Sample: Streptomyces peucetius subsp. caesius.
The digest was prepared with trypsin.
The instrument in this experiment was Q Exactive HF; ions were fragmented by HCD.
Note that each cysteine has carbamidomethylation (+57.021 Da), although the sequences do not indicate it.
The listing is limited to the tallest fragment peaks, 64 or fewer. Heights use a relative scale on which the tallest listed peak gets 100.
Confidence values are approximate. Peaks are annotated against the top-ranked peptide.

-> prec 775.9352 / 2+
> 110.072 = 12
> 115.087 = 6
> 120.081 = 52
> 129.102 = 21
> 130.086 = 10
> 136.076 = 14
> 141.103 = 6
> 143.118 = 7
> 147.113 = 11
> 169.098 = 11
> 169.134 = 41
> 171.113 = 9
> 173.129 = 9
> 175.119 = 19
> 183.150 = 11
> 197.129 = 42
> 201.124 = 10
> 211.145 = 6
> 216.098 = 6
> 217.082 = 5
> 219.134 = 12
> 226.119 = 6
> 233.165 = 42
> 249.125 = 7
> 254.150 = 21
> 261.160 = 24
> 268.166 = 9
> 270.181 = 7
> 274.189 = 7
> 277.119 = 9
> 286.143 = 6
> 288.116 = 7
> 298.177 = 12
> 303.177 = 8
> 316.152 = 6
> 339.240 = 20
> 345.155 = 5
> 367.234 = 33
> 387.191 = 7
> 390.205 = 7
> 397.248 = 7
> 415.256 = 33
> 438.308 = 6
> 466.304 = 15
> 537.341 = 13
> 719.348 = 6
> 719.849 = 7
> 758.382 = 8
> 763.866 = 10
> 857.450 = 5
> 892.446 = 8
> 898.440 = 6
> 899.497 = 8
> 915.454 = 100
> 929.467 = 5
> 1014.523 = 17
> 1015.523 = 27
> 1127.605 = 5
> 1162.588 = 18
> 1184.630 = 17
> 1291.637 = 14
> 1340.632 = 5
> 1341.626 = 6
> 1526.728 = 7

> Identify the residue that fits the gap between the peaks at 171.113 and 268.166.
It works out to 97.053, which fits proline (P) (residue mass 97.053).

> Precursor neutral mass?
Result 1549.856 Da; calc: (m/z − 1.00728) × 2.

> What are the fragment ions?
143.118: a2, 171.113: b2, 175.119: y1, 254.150: PVG internal, 268.166: b3, 270.181: VGL internal, 303.177: y2, 339.240: a4, 367.234: b4, 387.191: GLSE internal, 466.304: PVGLV internal, 537.341: b6, 915.454: y8, 1014.523: y9, 1127.605: y10, 1184.630: y11

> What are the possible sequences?
VAPVGLVPGLSEEQR
Conf.: 0.99

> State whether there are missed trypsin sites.
None.

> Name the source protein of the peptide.
ADP-ribosylglycohydrolase family protein (OGH68_07615, A0ABY6I306), residues 141 to 155.

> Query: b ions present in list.
b2, b3, b4 and b6.

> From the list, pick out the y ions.
y1, y2, y8, y9, y10 and y11.